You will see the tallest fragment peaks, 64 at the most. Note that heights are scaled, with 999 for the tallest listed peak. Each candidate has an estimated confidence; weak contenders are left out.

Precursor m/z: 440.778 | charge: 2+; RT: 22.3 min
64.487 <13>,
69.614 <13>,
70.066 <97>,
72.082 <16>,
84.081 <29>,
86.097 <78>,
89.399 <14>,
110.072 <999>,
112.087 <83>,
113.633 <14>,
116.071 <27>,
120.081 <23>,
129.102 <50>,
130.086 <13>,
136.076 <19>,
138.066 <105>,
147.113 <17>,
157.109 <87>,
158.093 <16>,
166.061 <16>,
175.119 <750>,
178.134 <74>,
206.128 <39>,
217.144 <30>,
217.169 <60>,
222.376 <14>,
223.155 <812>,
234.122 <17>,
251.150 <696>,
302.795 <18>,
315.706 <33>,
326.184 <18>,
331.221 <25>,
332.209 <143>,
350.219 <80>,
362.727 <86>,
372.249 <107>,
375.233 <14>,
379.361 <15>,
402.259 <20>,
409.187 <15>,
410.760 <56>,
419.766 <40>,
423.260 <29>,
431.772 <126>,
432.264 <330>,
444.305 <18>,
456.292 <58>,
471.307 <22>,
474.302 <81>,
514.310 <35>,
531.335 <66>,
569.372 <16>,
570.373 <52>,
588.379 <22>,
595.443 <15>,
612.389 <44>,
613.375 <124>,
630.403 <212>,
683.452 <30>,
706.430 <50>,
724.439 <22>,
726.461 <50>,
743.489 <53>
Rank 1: HLVSLRR, 0.99
Elemental formula: C38H69N15O9
Theoretical neutral mass: 879.5403 Da
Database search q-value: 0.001
Observed mass: 879.541 Da
Peptide ends: one end was not made by the enzyme
Peaks accounted for:
64.487 <13> <unknown>,
69.614 <13> <unknown>,
70.066 <97> <unknown>,
72.082 <16> <imm(V)>,
84.081 <29> <unknown>,
86.097 <78> <imm(L/I)>,
89.399 <14> <unknown>,
110.072 <999> <imm(H)>,
112.087 <83> <imm(R-NH3)>,
113.633 <14> <unknown>,
116.071 <27> <unknown>,
120.081 <23> <unknown>,
129.102 <50> <unknown>,
130.086 <13> <unknown>,
136.076 <19> <unknown>,
138.066 <105> <unknown>,
147.113 <17> <unknown>,
157.109 <87> <y1-H2O>,
158.093 <16> <y1-NH3>,
166.061 <16> <unknown>,
175.119 <750> <y1>,
178.134 <74> <unknown>,
206.128 <39> <unknown>,
217.144 <30> <unknown>,
217.169 <60> <unknown>,
222.376 <14> <unknown>,
223.155 <812> <a2>,
234.122 <17> <unknown>,
251.150 <696> <b2>,
302.795 <18> <unknown>,
315.706 <33> <y5 2+>,
326.184 <18> <unknown>,
331.221 <25> <y2>,
332.209 <143> <b3-H2O>,
350.219 <80> <b3>,
362.727 <86> <unknown>,
372.249 <107> <y6 2+>,
375.233 <14> <unknown>,
379.361 <15> <unknown>,
402.259 <20> <unknown>,
409.187 <15> <unknown>,
410.760 <56> <unknown>,
419.766 <40> <unknown>,
423.260 <29> <unknown>,
431.772 <126> <precursor-H2O 2+>,
432.264 <330> <precursor-NH3 2+>,
444.305 <18> <y3>,
456.292 <58> <int(VSLR)>,
471.307 <22> <unknown>,
474.302 <81> <unknown>,
514.310 <35> <y4-NH3>,
531.335 <66> <y4>,
569.372 <16> <unknown>,
570.373 <52> <unknown>,
588.379 <22> <unknown>,
595.443 <15> <unknown>,
612.389 <44> <y5-H2O>,
613.375 <124> <y5-NH3>,
630.403 <212> <y5>,
683.452 <30> <unknown>,
706.430 <50> <b6>,
724.439 <22> <unknown>,
726.461 <50> <y6-NH3>,
743.489 <53> <y6>

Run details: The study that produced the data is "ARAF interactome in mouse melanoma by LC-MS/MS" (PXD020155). The sample comes from Mus musculus. Recorded for this sample: strain: NRAS-mutated mouse melanoma cells; material: cultured melanoma cells; medium: HAM F-12 with 10% fetal bovine serum; extract: anti-ARAF immunoprecipitation, on-bead tryptic digest. The sample was digested using trypsin. MS instrument: Q Exactive HF-X | fragmentation: HCD.